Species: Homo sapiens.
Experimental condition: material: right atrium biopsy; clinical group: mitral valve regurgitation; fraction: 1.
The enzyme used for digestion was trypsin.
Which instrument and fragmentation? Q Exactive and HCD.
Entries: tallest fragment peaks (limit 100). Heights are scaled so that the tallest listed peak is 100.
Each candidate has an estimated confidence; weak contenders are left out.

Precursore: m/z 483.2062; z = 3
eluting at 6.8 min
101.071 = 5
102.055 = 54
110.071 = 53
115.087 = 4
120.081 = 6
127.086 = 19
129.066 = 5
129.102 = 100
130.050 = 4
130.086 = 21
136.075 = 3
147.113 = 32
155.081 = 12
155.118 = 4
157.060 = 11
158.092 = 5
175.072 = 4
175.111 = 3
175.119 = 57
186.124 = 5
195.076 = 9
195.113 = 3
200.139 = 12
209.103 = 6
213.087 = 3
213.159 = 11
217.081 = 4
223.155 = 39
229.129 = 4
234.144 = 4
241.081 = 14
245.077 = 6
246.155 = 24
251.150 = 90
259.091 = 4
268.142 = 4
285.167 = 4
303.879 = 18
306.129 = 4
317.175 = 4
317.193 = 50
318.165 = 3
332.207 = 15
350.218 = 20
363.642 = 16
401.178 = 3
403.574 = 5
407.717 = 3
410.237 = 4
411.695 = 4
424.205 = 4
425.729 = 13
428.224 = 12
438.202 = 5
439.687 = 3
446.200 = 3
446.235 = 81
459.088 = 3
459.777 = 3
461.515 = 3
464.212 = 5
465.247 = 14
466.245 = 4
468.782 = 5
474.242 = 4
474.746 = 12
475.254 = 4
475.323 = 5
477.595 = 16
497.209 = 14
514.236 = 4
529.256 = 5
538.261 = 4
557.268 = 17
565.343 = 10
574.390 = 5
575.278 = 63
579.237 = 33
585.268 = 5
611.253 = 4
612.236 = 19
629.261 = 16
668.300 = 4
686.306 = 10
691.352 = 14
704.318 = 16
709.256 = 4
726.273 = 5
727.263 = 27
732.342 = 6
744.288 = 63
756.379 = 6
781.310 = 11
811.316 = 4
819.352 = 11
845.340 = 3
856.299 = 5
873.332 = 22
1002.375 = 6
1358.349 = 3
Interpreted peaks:
175.119 → y1
246.155 → y2
317.193 → y3
446.235 → y4
575.278 → y5
704.318 → y6
819.352 → y7
285.167 → b2
514.236 → b4
629.261 → b5
744.288 → b6
873.332 → b7
1002.375 → b8
158.092 → y1-NH3
229.129 → y2-NH3
428.224 → y4-H2O
557.268 → y5-H2O
686.306 → y6-H2O
268.142 → b2-NH3
497.209 → b4-NH3
611.253 → b5-H2O
612.236 → b5-NH3
306.129 → b5-H2O^2+
726.273 → b6-H2O
727.263 → b6-NH3
363.642 → b6-H2O^2+
856.299 → b7-NH3
101.071 → a1
845.340 → a7
217.081 → internal DE-CO
241.081 → internal EE-H2O
245.077 → internal DE
259.091 → internal EE
102.055 → E immonium
ID: QRNDDDEEEAAR - confident
PTMs: none | Chemical formula: C54H86N20O27 | Monoisotopic mass: 1446.5971 Da | Error: -0.2 ppm | Organism: Homo sapiens | Precursor neutral mass: 1446.597 Da | Cleavage: one end was not made by the enzyme